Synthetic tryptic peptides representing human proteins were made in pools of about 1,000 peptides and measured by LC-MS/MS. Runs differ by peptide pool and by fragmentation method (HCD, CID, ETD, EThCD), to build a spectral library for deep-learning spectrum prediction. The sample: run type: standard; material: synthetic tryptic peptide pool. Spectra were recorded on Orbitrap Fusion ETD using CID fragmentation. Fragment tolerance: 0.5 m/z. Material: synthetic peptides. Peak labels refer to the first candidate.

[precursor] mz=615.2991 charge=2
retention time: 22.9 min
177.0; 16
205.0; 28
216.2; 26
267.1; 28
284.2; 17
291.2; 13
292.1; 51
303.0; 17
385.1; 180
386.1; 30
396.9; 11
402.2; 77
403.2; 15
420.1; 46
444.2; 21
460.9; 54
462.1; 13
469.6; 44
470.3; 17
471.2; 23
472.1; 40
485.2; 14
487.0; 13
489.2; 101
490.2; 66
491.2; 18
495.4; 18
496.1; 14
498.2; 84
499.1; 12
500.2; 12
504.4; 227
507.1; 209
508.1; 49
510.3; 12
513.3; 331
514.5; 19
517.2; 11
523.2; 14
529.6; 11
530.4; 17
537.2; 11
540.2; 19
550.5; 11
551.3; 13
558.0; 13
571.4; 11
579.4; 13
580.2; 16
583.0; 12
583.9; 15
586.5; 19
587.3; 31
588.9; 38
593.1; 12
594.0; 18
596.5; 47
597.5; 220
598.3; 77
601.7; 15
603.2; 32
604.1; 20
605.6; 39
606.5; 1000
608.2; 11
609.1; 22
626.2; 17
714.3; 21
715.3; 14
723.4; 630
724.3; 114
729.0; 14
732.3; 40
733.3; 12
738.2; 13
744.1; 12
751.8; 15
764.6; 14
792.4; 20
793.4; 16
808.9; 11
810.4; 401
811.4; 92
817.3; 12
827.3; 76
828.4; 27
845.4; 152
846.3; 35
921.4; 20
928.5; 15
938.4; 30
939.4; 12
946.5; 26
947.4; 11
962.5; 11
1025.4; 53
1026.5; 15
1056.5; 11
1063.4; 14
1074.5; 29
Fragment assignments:
  385.1 y3
  498.2 y4
  723.4 y6
  810.4 y7
  938.4 y8
  1025.4 y9
  513.3 y9^2+
  205.0 b2
  292.1 b3
  420.1 b4
  507.1 b5
  732.3 b7
  845.4 b8
  946.5 b9
  1074.5 b10
  267.1 y2-NH3
  792.4 y7-H2O
  504.4 y9-H2O^2+
  402.2 b4-H2O
  489.2 b5-H2O
  714.3 b7-H2O
  827.3 b8-H2O
  606.5 parent-H2O^2+
  386.1 y3 isotope
  499.1 y4 isotope
  508.1 b5 isotope
  724.3 y6 isotope
  733.3 b7 isotope
  811.4 y7 isotope
  846.3 b8 isotope
  939.4 y8 isotope
  947.4 b9 isotope
  1026.5 y9 isotope
Call: GFSQSPQLTQH
Confidence in the match: 0.99
Modifications: none
Molecular formula: C53H80N16O18
Calculated monoisotopic mass: 1228.5836 Da
Mass error: -0.0 ppm
Intensity explained: 73%
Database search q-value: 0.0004
Precursor neutral mass: 1228.584 Da
Peptide ends: one end was not made by the enzyme